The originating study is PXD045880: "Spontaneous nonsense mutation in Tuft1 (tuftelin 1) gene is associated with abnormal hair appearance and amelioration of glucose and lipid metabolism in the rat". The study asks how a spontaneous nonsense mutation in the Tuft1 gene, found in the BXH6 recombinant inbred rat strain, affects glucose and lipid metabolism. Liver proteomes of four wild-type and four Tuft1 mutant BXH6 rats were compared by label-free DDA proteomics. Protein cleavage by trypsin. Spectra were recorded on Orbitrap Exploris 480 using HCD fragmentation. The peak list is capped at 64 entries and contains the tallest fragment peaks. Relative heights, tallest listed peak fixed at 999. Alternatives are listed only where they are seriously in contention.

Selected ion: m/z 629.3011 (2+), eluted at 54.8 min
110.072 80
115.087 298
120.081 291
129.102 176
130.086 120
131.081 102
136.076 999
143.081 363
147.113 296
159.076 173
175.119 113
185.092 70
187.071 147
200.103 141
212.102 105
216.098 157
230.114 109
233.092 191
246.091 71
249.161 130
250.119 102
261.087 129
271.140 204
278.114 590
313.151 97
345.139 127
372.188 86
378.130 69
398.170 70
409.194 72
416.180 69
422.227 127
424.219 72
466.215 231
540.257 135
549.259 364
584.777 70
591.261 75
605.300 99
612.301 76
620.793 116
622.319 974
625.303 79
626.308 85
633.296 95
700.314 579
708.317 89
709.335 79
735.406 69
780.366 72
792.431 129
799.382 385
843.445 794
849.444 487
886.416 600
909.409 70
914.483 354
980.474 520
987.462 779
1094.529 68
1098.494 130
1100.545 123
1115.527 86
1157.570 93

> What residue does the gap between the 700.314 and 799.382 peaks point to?
The separation is 99.068, consistent with valine (V) at residue mass 99.068.

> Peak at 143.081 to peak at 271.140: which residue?
Measured gap 128.059 versus residue mass 128.059: a match to glutamine (Q).

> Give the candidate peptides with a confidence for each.
AAQTSVAYGC[+45.9877]IK [high, 99%]

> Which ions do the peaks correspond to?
{"115.087": "a2", "129.102": "y1-18", "130.086": "y1-17", "136.076": "Imm-Y", "143.081": "b2", "147.113": "y1", "200.103": "internal AQ", "212.102": "internal QT-18", "230.114": "internal QT", "271.140": "b3", "372.188": "b4", "409.194": "y3", "466.215": "y4", "549.259": "y10-18^2", "584.777": "y11-18^2", "612.301": "b7-17", "620.793": "p-17^2", "700.314": "y6", "799.382": "y7", "886.416": "y8", "987.462": "y9", "1098.494": "y10-17", "1115.527": "y10"}
Probable co-eluting peptide: TGGEAPEDLLEK (2+, m/z 629.81): b2 159.076, b3 216.098, b4 345.139, b5 416.180, y7 843.445, y8 914.483, y10 1100.545, y11 1157.570